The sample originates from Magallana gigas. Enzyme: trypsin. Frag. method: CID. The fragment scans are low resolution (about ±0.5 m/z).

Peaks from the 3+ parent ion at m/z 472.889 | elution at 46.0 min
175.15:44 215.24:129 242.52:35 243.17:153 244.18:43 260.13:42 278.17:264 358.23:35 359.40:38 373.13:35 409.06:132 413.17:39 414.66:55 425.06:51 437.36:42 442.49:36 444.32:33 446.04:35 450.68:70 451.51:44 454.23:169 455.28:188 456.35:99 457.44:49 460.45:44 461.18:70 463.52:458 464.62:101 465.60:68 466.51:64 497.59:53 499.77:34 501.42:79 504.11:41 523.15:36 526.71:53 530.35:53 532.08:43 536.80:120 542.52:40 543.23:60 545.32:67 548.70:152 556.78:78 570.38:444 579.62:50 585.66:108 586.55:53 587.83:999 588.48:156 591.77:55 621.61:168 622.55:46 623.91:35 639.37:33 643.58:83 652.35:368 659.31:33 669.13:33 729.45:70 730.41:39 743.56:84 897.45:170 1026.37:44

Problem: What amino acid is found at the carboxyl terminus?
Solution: Lysine (K).

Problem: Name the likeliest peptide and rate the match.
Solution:
* IEDLEVHGMDMK (confidence 99%)

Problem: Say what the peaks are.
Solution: 587.83 (y10++), 570.38 (b10++), 652.35 (y11++), 278.17 (y2), 243.17 (b2), 409.06 (y7++), 215.24 (a2), 530.35 (y9++), 260.13 (y2-H2O), 358.23 (b3)